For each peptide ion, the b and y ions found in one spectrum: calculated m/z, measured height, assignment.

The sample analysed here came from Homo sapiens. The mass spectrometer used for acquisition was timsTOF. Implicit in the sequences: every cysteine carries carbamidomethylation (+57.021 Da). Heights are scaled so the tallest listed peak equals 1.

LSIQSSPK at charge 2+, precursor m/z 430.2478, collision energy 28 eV
201.1234/0.09(b2) 244.1656/0.24(y2) 331.1976/0.16(y3) 418.2296/0.21(y4) 442.2660/0.07(b4) 529.2980/0.01(b5) 546.2882/0.39(y5) 616.3301/0.04(b6)
659.3723/0.64(y6) 746.4043/1.00(y7)

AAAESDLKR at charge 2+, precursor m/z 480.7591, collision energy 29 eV
303.2139/0.26(y2) 343.1612/0.18(b4) 416.2980/0.33(y3) 531.3250/0.23(y4) 545.2202/0.20(b6) 618.3569/1.00(y5) 658.3043/0.16(b7) 747.3995/0.60(y6)
786.3992/0.24(b8) 818.4366/0.35(y7) 889.4738/0.13(y8)

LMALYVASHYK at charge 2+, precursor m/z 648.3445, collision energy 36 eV
245.1318/0.49(b2) 310.1761/0.62(y2) 316.1689/0.73(b3) 429.2530/0.20(b4) 447.2350/0.24(y3) 534.2671/0.59(y4) 592.3163/0.63(b5) 605.3042/0.63(y5)
704.3726/0.65(y6) 849.4539/0.08(b8) 867.4359/1.00(y7) 980.5200/0.31(y8) 1051.5571/0.19(y9) 1182.5975/0.12(y10)

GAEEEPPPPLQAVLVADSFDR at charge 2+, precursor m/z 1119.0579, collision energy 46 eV
258.1085/0.43(b3) 290.1459/0.98(y2) 516.1936/0.99(b5) 613.2464/0.67(b6) 639.2733/1.00(y5) 710.2991/0.58(b7) 710.3104/0.35(y6) 807.3519/0.58(b8)
809.3788/0.37(y7) 922.4629/0.72(y8) 1021.5313/0.24(y9) 1092.5684/0.35(y10) 1430.7638/0.26(y13) 1527.8165/0.24(y14) 1624.8694/0.27(y15)

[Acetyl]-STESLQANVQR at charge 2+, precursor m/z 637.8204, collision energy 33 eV
231.0975/0.31(b2) 303.1775/0.45(y2) 360.1401/0.52(b3) 402.2459/0.58(y3) 447.1722/0.28(b4) 516.2889/0.29(y4) 560.2562/0.31(b5) 587.3260/1.00(y5)
688.3148/0.16(b6) 715.3846/0.78(y6) 759.3519/0.28(b7) 828.4686/0.34(y7) 873.3948/0.25(b8) 915.5007/0.66(y8) 1044.5432/0.35(y9) 1145.5909/0.17(y10)

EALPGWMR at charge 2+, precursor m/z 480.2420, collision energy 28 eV
201.0870/0.17(b2) 306.1594/0.06(y2) 492.2387/0.06(y3) 549.2602/0.11(y4) 646.3130/1.00(y5) 759.3970/0.19(y6) 830.4341/0.14(y7)

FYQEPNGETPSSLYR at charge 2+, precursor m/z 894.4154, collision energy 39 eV
311.1390/0.72(b2) 338.1823/0.76(y2) 439.1976/0.77(b3) 568.2402/1.00(b4) 722.3832/0.44(y6) 779.3359/0.66(b6) 823.4308/0.76(y7) 952.4734/0.62(y8)
965.4000/0.38(b8) 1009.4949/0.39(y9) 1066.4476/0.26(b9) 1123.5378/0.31(y10) 1220.5906/0.47(y11) 1349.6332/0.54(y12) 1450.6486/0.43(b13) 1477.6918/0.33(y13)

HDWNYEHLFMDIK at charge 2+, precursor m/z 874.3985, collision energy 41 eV
253.0931/0.86(b2) 375.2238/0.33(y3) 439.1725/1.00(b3) 506.2643/0.56(y4) 653.3327/0.67(y5) 716.2787/0.29(b5) 903.4757/0.59(y7) 1095.4642/0.69(b8)
1309.6245/0.33(y10) 1601.6842/0.45(b12)